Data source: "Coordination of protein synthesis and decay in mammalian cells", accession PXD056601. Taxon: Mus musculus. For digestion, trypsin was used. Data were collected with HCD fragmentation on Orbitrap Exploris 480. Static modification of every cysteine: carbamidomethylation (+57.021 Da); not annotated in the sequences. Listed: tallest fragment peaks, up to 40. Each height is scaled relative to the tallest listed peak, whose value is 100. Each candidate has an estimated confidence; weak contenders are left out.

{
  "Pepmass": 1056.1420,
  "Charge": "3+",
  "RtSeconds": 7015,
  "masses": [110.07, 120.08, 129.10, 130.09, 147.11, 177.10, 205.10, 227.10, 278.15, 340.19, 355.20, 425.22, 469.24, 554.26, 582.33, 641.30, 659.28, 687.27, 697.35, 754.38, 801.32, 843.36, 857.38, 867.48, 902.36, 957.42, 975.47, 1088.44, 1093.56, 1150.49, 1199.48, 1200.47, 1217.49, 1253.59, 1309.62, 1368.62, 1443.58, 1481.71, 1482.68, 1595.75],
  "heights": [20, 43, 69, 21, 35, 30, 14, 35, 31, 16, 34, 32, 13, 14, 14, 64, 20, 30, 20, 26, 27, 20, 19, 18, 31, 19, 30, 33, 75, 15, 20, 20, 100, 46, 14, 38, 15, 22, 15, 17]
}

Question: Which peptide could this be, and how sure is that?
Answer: GFSEEHNTWEPEKNLDCPELISEFMK, probability 0.99

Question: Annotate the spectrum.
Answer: H immonium at 110.07, F immonium at 120.08, y(1)-H2O at 129.10, y(1)-NH3 at 130.09, y(1) at 147.11, a(2) at 177.10, b(2) at 205.10, EP internal at 227.10, y(2) at 278.15, PEL internal at 340.19, PEK internal at 355.20, y(3) at 425.22, PEKN internal at 469.24, y(4) at 554.26, PEKNL internal at 582.33, y(5) at 641.30, a(6) at 659.28, b(6) at 687.27, PEKNLD internal at 697.35, y(6) at 754.38, b(7) at 801.32, b(14)^2 at 843.36, b(8) at 902.36, b(16)^2 at 957.42, y(16)^2 at 975.47, b(9) at 1088.44, y(9) at 1093.56, b(19)^2 at 1150.49, b(10)-H2O at 1199.48, b(10)-NH3 at 1200.47, b(10) at 1217.49, y(10) at 1253.59, y(11) at 1368.62, b(12) at 1443.58, y(12) at 1481.71, y(13) at 1595.75